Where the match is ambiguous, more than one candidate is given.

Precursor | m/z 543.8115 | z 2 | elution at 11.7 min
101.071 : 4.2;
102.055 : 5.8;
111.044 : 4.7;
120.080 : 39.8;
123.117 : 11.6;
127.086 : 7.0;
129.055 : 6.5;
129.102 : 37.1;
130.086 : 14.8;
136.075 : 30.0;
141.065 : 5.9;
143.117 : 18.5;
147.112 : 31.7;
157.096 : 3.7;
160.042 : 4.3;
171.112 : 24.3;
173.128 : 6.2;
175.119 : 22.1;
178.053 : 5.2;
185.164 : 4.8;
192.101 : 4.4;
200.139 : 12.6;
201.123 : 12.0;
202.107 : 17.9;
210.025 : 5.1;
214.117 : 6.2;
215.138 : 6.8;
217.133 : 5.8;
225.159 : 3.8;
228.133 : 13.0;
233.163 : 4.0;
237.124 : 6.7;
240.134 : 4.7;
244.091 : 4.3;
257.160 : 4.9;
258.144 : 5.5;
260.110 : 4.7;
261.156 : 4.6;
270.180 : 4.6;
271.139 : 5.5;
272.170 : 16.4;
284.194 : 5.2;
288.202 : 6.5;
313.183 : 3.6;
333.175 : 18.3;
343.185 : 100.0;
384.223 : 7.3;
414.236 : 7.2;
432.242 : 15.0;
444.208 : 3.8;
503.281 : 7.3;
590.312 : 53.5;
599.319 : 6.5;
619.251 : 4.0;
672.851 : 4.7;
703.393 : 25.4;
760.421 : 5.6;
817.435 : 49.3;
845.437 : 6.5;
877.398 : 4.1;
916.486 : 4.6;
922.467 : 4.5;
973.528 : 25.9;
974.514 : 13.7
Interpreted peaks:
y1+ +K	147.11
y3+ +GE	333.18
y4+ +V	432.24
y5+ +A	503.28
y6+ +S	590.31
y7+ +I	703.39
y8+ +N	817.44
y10+ +GV	973.53
b2+ +LG	171.11
b3+ +V	270.18
b4+ +N	384.22
y1-H2O+	129.10
y1-NH3+	130.09
y2-H2O+	258.14
y4-H2O+	414.24
a2+	143.12
internal AVG	228.13
internal GVN	271.14
Imm-E	102.06
Peptide: LGVNISAVGEK [firm]
Modified residues: none | Elemental formula: C47H83N13O16 | Calculated monoisotopic mass: 1085.6081 Da | Explained intensity: 45% | Bonds covered: 9 of 10 | From protein: Eukaryotic translation initiation factor 5B (eif5b, Q54XP6) | Protein positions: 334-344 | Taxon: Dictyostelium discoideum | Measured neutral mass: 1085.608 Da

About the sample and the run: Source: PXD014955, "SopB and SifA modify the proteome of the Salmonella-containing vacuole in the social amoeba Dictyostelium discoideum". Species in the dataset: Dictyostelium discoideum and Salmonella enterica subsp. enterica serovar Typhimurium str. 14028S. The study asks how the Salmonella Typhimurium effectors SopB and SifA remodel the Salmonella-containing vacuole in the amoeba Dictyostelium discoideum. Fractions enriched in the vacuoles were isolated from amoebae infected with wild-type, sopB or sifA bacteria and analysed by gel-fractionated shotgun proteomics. Experimental condition: fraction: gel slice 1. The proteins had been digested by trypsin. Which instrument and fragmentation? Q Exactive and HCD.